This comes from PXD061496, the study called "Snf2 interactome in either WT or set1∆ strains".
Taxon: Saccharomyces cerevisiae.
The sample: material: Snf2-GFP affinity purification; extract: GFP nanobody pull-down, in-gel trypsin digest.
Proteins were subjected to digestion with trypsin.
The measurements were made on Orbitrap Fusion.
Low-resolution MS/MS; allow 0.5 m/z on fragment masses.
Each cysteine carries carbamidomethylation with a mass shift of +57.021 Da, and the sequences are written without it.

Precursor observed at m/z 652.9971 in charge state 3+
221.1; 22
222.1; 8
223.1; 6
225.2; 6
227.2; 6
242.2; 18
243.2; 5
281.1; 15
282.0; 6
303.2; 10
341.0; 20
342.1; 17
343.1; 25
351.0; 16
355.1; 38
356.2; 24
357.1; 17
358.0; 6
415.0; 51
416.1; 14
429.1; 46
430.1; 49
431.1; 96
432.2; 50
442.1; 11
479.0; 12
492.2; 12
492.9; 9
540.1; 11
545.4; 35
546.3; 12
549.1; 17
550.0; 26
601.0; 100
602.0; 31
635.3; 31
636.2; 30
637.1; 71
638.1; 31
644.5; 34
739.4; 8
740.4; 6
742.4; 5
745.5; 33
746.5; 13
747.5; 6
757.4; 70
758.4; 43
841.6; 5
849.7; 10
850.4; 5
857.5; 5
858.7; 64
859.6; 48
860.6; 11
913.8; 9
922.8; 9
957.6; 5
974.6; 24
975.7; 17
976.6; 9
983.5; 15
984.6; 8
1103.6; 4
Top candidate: IQKEEEPEN[+0.9840]NTVIEGVK
Estimated confidence: likely, 80%
Competing matches: IQKEEEPENN[+0.9840]TVIEGVK - unlikely, 20%
These differ only in where the modification sits.
Organism: Saccharomyces cerevisiae
Labelled peaks for the leading candidate: 225.2 (b2-NH3), 242.2 (b2), 303.2 (y3), 430.1 (y8^2+), 479.0 (y9-H2O^2+), 492.2 (b8^2+), 545.4 (y5), 546.3 (y5 isotope), 550.0 (b9^2+), 601.0 (y11^2+), 644.5 (y6), 739.4 (b6-H2O), 745.5 (y7), 746.5 (y7 isotope), 757.4 (b6), 758.4 (b6 isotope), 841.6 (y8-H2O), 858.7 (y15^2+), 922.8 (y16^2+), 957.6 (y9-NH3), 974.6 (y9), 975.7 (y9 isotope), 983.5 (b8), 984.6 (b8 isotope), 1103.6 (y10)